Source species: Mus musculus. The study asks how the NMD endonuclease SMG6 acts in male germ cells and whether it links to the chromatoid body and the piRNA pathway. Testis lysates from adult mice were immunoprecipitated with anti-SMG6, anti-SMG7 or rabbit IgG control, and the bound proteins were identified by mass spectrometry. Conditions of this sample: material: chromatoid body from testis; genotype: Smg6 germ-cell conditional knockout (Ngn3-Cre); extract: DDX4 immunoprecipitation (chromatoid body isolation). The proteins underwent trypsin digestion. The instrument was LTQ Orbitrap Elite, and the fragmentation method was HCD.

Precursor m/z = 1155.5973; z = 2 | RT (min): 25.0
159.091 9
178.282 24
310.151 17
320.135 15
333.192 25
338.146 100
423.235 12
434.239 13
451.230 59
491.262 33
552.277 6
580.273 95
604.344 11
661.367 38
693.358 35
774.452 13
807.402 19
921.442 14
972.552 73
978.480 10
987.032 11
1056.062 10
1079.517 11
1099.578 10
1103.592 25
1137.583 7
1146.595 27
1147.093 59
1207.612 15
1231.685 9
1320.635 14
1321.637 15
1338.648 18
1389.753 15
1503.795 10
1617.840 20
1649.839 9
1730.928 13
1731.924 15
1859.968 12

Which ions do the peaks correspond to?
[(333.192, "y2"), (434.239, "y3"), (491.262, "y4"), (604.344, "y5"), (661.367, "y6"), (774.452, "y7"), (972.552, "y9"), (1103.592, "y10"), (1231.685, "y11"), (1389.753, "y13"), (1503.795, "y14"), (1617.840, "y15"), (1730.928, "y16"), (1859.968, "y17"), (987.032, "y18++"), (338.146, "b3"), (451.230, "b4"), (580.273, "b5"), (693.358, "b6"), (807.402, "b7"), (921.442, "b8"), (1079.517, "b10"), (1207.612, "b11"), (1338.648, "b12"), (1649.839, "b15"), (320.135, "b3-H2O"), (1320.635, "b12-H2O"), (310.151, "a3"), (423.235, "a4"), (552.277, "a5"), (1146.595, "prec-H2O++"), (1147.093, "prec-NH3++"), (159.091, "W immonium"), (1321.637, "b12-H2O iso1"), (1731.924, "y16 iso1")]

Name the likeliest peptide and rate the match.
[Acetyl]-ASHLELNNGTKMPTLGLGTWK (confidence 0.99)

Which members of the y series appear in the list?
y2, y3, y4, y5, y6, y7, y9, y10, y11, y13, y14, y15, y16, y17 and y18.

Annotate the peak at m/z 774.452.
At m/z 774.452 the ion is y7, which denotes the last 7 residues (LGLGTWK), charge 1+.

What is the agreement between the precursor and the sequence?
Theoretical m/z 1155.5992; mass error -1.6 ppm.